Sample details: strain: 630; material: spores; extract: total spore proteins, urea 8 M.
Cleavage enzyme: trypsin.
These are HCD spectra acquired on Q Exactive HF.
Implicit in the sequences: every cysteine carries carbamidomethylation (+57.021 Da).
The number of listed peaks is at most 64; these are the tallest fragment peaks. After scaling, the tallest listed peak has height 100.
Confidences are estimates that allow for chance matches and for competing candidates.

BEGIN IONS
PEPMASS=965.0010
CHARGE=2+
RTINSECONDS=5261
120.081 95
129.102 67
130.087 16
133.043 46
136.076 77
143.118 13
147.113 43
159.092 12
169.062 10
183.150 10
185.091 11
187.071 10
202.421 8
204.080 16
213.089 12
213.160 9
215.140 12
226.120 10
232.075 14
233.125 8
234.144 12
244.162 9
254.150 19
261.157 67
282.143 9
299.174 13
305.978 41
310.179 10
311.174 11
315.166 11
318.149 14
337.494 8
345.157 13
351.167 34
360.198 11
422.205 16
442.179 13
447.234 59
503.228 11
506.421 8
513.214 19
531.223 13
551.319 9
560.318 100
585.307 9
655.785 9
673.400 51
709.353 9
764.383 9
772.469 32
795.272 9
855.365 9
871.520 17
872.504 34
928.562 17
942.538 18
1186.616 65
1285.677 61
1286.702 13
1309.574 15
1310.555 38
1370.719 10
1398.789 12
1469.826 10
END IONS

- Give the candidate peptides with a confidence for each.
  {"EGICAINNEGVVILWNK": "confident, 99%"}

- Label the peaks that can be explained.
    129.102 y1-H2O
  130.087 y1-NH3
  133.043 imm(C(cam))
  147.113 y1
  159.092 imm(W)
  169.062 b2-H2O
  187.071 b2
  261.157 y2
  282.143 b3-H2O
  299.174 internal AIN
  345.157 internal ICA
  442.179 b4-H2O
  447.234 y3
  503.228 a5
  513.214 b5-H2O
  531.223 b5
  560.318 y4
  673.400 y5
  772.469 y6
  855.365 b8-NH3
  928.562 y8
  1285.677 y11
  1398.789 y12
  1469.826 y13

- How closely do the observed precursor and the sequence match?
  The m/z should be 964.9986 in theory, so the error is +2.5 ppm.

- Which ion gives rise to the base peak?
  m/z 560.318 is due to y4, that is, the last 4 residues (LWNK), charge 1+.

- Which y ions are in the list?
  y1, y2, y3, y4, y5, y6, y8, y11, y12 and y13.

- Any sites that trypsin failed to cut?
  No missed sites.